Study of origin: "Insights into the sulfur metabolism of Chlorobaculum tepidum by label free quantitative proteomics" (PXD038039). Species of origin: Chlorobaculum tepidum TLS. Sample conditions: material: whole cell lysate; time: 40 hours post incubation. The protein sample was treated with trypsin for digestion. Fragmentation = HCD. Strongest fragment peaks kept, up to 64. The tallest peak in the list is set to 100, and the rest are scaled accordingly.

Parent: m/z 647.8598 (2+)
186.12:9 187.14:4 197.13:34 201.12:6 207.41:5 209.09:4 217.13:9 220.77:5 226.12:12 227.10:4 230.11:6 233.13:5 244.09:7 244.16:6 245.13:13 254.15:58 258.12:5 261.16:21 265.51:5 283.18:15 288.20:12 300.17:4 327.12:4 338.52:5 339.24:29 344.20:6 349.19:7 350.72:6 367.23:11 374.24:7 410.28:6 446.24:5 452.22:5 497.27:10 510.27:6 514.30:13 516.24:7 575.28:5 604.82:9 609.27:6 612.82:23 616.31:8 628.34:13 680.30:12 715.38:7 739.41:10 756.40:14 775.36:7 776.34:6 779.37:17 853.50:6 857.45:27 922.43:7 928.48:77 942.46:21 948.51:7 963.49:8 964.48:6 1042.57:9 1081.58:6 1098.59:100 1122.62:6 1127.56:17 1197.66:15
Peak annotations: 288.20 [y2]; 514.30 [y4]; 628.34 [y5]; 756.40 [y6]; 857.45 [y7]; 928.48 [y8]; 1098.59 [y10]; 1197.66 [y11]; 197.13 [b2]; 254.15 [b3]; 367.23 [b4]; 497.27 [y4-NH3]; 339.24 [a4]; 209.09 [internal-PE-H2O]; 227.10 [internal-PE]; 230.11 [internal-TQ]
Hits: {"PVGIATQNPELR": "99%"}
Modified residues: none
Formula: C56H95N17O18
Calculated mass: 1293.7041 Da
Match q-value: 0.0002
From protein: Glutamate synthase [NADPH] large chain (gltB, Q8KFC6)
Protein's organism: Chlorobaculum tepidum